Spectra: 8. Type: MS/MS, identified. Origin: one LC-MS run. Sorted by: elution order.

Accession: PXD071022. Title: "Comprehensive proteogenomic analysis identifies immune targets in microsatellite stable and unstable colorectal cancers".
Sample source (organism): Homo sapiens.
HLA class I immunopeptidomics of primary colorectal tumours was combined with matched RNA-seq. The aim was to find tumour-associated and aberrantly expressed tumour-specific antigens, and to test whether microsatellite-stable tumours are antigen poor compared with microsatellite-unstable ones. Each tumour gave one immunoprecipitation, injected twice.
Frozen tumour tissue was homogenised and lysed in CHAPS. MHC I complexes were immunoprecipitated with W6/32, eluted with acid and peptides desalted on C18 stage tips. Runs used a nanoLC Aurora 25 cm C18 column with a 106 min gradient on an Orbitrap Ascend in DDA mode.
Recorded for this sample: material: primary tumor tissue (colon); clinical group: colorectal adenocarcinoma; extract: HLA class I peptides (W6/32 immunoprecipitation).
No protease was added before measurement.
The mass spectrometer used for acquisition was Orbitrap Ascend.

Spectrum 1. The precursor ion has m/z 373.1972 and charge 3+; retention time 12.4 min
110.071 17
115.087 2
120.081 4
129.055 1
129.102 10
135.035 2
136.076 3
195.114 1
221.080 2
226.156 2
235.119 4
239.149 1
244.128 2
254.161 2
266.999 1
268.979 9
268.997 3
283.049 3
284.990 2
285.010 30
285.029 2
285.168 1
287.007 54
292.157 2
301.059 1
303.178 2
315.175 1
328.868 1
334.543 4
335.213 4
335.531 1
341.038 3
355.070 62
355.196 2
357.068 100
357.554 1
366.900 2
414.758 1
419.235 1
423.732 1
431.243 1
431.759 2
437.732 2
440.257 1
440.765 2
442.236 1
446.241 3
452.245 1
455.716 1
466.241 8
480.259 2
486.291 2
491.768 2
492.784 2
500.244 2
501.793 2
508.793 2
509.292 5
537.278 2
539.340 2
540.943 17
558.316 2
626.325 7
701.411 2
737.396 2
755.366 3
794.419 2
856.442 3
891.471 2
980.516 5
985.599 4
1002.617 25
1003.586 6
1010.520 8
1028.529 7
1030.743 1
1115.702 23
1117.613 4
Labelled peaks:
immonium H: 110.071
b2+: 235.119
y3+: 244.128
b7++: 437.732
y8++: 442.236
y6+: 626.325
y7+: 755.366
b7-H2O+: 856.442
y9+: 980.516
b9-H2O+: 1010.520
b9+: 1028.529
First choice: HPKEPREPGA (confidence 90%)
Chemical formula: C48H76N16O15
Explained intensity: 11%
Bond coverage: 6 of 9
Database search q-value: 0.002
Protein: Zinc finger CCCH domain-containing protein 13 (ZC3H13, Q5T200)

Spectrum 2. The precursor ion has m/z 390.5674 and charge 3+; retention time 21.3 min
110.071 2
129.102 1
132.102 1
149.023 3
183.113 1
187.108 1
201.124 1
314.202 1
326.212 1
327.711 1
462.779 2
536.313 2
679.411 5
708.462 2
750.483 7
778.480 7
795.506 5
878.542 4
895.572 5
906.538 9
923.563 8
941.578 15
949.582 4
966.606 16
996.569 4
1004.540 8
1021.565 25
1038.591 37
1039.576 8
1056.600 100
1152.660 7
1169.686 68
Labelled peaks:
y1+: 132.102
b5-NH3+: 679.411
b6-NH3+: 778.480
b6+: 795.506
a7+: 895.572
b7-NH3+: 906.538
b7+: 923.563
b8-NH3+: 1021.565
b8+: 1038.591
prec+: 1169.686
First choice: VRRQRVQDL (confidence 90%)
Chemical formula: C48H88N20O14
Explained intensity: 47%
Bond coverage: 3 of 8
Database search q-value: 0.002
Protein: Caprin-1 (CAPRIN1, Q14444)

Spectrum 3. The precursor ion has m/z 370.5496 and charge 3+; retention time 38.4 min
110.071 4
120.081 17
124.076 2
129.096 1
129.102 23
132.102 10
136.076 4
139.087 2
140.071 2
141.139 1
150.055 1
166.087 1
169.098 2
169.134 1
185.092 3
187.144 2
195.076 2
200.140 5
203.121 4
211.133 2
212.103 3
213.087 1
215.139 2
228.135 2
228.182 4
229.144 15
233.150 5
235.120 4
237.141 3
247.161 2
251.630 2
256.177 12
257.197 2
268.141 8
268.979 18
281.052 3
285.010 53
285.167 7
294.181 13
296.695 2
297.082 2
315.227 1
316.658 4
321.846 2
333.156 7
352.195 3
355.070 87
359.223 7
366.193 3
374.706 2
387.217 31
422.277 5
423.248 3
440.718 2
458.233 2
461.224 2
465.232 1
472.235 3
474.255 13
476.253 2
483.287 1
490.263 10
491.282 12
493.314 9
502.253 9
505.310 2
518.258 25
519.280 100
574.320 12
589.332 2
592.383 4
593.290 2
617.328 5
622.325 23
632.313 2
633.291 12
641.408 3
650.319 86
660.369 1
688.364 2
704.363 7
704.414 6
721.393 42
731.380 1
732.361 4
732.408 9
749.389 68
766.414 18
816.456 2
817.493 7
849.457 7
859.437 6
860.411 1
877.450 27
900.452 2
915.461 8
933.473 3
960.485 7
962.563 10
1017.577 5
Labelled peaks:
b2-NH3++: 120.081
y1+: 166.087
a2+: 228.182
y4++: 247.161
b2+: 256.177
y2+: 294.181
y5++: 296.695
a3+: 359.223
b3+: 387.217
y3+: 422.277
a4+: 490.263
y4+: 493.314
b4+: 518.258
a5+: 589.332
y5+: 592.383
b5+: 617.328
a6+: 660.369
b6+: 688.364
b7+: 816.456
First choice: RVMMVAKKF (confidence 90%)
Chemical formula: C50H88N14O10S2
Explained intensity: 16%
Bond coverage: 7 of 8
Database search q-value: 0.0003
Protein: Protein disulfide-isomerase A3 (PDIA3, P30101)

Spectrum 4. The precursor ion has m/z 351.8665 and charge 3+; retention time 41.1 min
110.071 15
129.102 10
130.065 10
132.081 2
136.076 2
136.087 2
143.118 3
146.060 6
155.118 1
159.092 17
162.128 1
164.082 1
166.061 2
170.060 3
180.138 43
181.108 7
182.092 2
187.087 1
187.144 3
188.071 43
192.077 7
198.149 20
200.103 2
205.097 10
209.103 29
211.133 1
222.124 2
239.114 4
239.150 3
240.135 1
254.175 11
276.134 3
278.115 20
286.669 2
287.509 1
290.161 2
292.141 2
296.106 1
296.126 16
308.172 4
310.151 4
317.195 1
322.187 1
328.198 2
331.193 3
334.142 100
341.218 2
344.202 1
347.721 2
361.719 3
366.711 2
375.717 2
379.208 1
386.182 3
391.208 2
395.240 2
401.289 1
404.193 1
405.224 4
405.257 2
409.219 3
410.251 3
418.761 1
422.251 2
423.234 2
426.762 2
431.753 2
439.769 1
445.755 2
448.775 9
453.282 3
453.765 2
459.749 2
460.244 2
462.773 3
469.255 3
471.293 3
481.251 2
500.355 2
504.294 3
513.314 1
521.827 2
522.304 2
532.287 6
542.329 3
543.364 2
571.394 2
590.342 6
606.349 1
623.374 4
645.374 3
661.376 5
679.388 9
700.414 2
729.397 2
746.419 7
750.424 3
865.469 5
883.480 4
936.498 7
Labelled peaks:
immonium H: 110.071
a2+: 143.118
immonium W: 159.092
y1-H2O+: 187.087
y1+: 205.097
y2+: 276.134
b3-H2O+: 290.161
b3+: 308.172
y3-H2O+: 386.182
b4-H2O+: 391.208
y3+: 404.193
b4+: 409.219
b5-H2O+: 504.294
b5+: 522.304
y4+: 532.287
y5+: 645.374
y6-NH3+: 729.397
y6+: 746.419
y7-H2O+: 865.469
y7+: 883.480
y8-H2O+: 936.498
First choice: VAHTIKQAW (confidence 99%)
Chemical formula: C49H76N14O12
Explained intensity: 18%
Bond coverage: 7 of 8
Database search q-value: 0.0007
Protein: Major histocompatibility complex class I-related protein 1 (MR1, Q95460)

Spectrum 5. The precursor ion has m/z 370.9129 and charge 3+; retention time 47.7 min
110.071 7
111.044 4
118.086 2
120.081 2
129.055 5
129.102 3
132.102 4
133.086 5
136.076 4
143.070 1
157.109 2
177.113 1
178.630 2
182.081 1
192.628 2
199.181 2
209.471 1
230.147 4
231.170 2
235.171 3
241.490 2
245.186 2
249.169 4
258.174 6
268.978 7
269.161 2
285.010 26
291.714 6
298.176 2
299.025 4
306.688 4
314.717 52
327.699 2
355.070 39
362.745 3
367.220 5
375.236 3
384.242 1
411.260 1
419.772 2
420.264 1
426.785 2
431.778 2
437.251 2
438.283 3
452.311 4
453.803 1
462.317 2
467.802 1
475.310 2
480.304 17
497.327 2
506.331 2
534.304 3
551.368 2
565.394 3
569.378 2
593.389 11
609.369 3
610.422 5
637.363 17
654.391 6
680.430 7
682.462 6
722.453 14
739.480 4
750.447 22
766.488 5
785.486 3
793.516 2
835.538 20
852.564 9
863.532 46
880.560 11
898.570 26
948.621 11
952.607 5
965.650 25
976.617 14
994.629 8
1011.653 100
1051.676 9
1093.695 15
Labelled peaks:
y1+: 118.086
b2++: 157.109
b3++: 192.628
y2+: 231.170
b5++: 327.699
b3-NH3+: 367.220
b6-H2O++: 375.236
b7-H2O++: 431.778
b8++: 497.327
b5-NH3+: 637.363
b5+: 654.391
b6-NH3+: 750.447
a7+: 852.564
b7-NH3+: 863.532
b7+: 880.560
b8-NH3+: 976.617
First choice: RRANRILLV (confidence 99%)
Chemical formula: C48H91N19O11
Explained intensity: 21%
Bond coverage: 5 of 8
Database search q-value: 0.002
Protein: Vinculin (VCL, P18206)

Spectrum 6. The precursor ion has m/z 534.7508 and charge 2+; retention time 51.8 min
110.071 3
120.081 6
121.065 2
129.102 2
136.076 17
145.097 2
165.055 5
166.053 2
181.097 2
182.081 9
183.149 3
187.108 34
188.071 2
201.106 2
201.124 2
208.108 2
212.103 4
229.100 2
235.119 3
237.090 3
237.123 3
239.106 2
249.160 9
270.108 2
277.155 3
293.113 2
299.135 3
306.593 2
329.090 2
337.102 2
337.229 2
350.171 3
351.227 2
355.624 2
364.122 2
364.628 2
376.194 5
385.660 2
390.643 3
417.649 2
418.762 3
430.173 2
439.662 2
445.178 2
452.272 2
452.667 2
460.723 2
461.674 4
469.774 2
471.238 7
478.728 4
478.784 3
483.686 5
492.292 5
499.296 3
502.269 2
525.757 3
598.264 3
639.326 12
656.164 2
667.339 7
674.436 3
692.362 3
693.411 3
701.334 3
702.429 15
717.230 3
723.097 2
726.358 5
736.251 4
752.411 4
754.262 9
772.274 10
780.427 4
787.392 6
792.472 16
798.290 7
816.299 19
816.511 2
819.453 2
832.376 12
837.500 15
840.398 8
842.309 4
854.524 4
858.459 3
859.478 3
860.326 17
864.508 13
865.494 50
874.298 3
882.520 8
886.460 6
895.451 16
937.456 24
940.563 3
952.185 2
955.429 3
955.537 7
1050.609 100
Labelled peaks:
immonium H: 110.071
immonium F: 120.081
a2+: 201.106
b2+: 229.100
y2+: 237.123
b4+: 430.173
y9-NH3++: 460.723
y4+: 471.238
b6+: 598.264
y6+: 639.326
y7+: 726.358
b8+: 832.376
y8+: 840.398
y9+: 937.456
First choice: MPNSPAPHFA (confidence 90%)
Chemical formula: C48H69N13O13S
Explained intensity: 14%
Bond coverage: 6 of 9
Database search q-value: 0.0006
Protein: Beta/gamma crystallin domain-containing protein 1 (CRYBG1, Q9Y4K1)
Probable co-eluting peptide: ATDLTREVY (2+, m/z 534.27): y1+ 182.081, y5+ 667.339, y6+ 780.427, b7+ 787.392, b8+ 886.460, y7+ 895.451

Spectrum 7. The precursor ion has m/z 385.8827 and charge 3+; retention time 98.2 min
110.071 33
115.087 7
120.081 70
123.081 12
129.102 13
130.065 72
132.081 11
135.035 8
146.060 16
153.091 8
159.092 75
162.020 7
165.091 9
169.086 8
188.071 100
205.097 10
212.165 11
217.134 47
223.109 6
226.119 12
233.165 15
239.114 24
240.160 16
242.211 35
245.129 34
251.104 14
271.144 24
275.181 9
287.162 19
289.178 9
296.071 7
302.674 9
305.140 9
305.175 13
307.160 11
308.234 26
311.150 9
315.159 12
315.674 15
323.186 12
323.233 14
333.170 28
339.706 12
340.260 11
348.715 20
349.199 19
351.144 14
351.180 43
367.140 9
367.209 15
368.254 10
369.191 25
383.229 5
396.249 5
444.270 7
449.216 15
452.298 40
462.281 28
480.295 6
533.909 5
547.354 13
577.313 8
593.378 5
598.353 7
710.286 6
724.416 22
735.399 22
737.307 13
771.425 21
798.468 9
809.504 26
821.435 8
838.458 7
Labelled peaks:
immonium H: 110.071
immonium F: 120.081
immonium W: 159.092
y1+: 205.097
b2+: 239.114
b5++: 289.178
b3-H2O+: 349.199
b3+: 367.209
a4+: 452.298
b4-H2O+: 462.281
b4+: 480.295
b6+: 724.416
First choice: HTKIPFINW (confidence 98%)
Chemical formula: C57H82N14O12
Explained intensity: 26%
Bond coverage: 6 of 8
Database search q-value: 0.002
Protein: Proteolipid protein 2 (PLP2, Q04941)

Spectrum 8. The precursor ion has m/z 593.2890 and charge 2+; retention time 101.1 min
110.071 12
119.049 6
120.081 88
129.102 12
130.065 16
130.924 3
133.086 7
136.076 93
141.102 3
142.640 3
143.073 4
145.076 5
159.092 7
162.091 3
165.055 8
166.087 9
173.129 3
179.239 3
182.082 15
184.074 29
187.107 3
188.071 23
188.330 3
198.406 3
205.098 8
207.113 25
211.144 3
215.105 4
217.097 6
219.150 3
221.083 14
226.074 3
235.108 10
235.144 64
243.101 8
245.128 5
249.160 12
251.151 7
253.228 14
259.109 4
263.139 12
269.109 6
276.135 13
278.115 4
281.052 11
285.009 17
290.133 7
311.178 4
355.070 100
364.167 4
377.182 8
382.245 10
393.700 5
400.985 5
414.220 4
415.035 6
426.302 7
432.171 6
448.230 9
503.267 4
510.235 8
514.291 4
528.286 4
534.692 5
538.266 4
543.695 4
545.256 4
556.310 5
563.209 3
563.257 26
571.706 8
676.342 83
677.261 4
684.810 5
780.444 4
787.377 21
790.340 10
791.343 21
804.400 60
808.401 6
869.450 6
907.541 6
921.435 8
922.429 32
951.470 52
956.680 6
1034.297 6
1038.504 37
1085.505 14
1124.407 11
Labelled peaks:
immonium F: 120.081
immonium W: 159.092
y1+: 205.098
a2+: 207.113
b2-H2O+: 217.097
b2+: 235.108
b3-H2O+: 364.167
y6-H2O++: 393.700
y3+: 448.230
b4+: 510.235
y4+: 563.257
y5+: 676.342
y6-NH3+: 787.377
y6+: 804.400
y7+: 951.470
y8+: 1038.504
First choice: FSFQIDRSW (confidence 99%)
Chemical formula: C56H76N14O15
Explained intensity: 36%
Bond coverage: 7 of 8
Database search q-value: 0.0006
Protein: Spatacsin (SPG11, Q96JI7)